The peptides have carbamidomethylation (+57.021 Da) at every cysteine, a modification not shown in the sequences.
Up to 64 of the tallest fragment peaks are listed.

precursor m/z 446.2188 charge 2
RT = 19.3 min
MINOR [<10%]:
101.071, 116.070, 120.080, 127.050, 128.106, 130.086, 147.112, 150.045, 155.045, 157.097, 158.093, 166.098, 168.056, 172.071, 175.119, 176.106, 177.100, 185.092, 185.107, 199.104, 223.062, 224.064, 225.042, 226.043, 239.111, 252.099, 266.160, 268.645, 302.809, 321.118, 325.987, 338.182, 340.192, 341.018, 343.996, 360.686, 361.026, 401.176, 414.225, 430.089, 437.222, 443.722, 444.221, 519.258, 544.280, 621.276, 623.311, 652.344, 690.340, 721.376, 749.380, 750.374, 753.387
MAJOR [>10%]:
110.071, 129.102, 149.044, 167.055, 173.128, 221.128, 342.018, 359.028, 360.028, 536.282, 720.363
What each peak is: 175.119 y1 +R; 338.182 y2 +Y; 536.282 y4 +PT; 268.645 y4++; 623.311 y5 +S; 720.363 y6 +P; 360.686 y6++; 172.071 b2 +GN; 158.093 y1-NH3; 519.258 y4-NH3; 155.045 b2-NH3; 252.099 b3-NH3
Top hit: GNPSPTYR, probability 98%
Elemental formula: C38H58N12O13
Share of listed intensity explained: 18%
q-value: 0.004
Taxon: Rattus norvegicus
Neutral mass: 890.423 Da
Order taken from the database: G1-N2, P5-T6

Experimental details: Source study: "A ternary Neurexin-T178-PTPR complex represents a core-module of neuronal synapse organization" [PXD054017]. Species in the dataset: Mus musculus and Rattus norvegicus. The protein sample was treated with trypsin for digestion.